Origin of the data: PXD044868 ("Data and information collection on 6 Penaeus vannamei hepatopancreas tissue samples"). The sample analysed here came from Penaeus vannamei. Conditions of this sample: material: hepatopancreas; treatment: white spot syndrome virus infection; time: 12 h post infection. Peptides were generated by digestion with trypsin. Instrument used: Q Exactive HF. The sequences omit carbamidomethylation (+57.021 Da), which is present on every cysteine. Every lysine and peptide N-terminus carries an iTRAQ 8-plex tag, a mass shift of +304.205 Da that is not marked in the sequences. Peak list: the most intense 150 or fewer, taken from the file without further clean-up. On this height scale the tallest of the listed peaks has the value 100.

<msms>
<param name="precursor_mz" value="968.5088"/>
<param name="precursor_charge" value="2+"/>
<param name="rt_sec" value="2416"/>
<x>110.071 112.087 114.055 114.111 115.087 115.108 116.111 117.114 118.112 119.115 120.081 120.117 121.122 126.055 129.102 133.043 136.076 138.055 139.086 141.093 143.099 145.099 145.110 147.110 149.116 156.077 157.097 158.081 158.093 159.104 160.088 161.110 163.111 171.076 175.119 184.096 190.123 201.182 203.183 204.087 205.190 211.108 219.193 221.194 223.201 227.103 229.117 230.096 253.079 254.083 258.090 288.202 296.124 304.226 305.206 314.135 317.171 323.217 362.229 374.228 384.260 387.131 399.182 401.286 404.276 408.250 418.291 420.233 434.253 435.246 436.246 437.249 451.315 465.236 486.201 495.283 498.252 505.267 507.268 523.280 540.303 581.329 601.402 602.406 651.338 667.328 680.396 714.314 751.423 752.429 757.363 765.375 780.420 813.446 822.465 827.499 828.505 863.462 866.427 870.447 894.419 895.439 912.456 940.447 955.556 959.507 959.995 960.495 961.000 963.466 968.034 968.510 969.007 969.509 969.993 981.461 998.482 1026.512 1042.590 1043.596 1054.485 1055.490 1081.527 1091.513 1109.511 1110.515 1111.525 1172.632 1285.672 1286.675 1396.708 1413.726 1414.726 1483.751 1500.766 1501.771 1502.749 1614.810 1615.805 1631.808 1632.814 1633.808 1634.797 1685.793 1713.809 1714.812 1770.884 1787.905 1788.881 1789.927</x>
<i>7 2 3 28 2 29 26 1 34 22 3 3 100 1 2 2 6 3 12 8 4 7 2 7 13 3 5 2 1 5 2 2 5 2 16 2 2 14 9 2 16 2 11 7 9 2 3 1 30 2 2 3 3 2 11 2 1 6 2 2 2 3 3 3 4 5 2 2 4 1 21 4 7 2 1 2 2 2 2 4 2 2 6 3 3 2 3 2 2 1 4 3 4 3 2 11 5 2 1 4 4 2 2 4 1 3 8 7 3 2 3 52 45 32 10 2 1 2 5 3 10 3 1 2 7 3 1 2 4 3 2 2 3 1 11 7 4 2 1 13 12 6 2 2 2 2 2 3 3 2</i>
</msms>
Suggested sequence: MSQNESQPESILLR [high]
Molecular formula: C74[13C]7H138N23[15N]O28S
Organism: Penaeus vannamei
Neutral mass: 1935.003 Da
Assignments:
121.122  tag reporter
968.510  parent++
969.007  parent++ 13C
118.112  tag reporter
969.509  parent++ 13C2
115.108  tag reporter
114.111  tag reporter
116.111  tag reporter
119.115  tag reporter
436.246  b1
175.119  y1
1631.808  b12-NH3
1632.814  b12-NH3 13C
1500.766  y13
827.499  y7
959.995  parent-NH3++
1501.771  y13 13C
1109.511  b7
960.495  parent-NH3++ 13C
601.402  y5
1633.808  b12-NH3 13C2
1042.590  y9
828.505  y7 13C
408.250  a1
523.280  b2
894.419  b5
1285.672  y11
437.249  b1 13C
296.124  int. PES-H2O
651.338  b3
401.286  y3
959.507  parent-H2O++
1110.515  b7 13C
765.375  b4
1043.596  y9 13C
961.000  parent-NH3++ 13C2
288.202  y2
120.117  tag reporter
1414.726  y12 13C
1286.675  y11 13C
602.406  y5 13C
981.461  b6
1413.726  y12
505.267  b2-H2O
1091.513  b7-H2O
540.303  int. PESIL
314.135  int. PES
1396.708  y12-NH3
112.087  imm. R-NH3
495.283  a2
384.260  y3-NH3
158.093  y1-NH3
117.114  tag reporter
955.556  y8
1081.527  a7
1483.751  y13-NH3
866.427  a5
1111.525  b7 13C2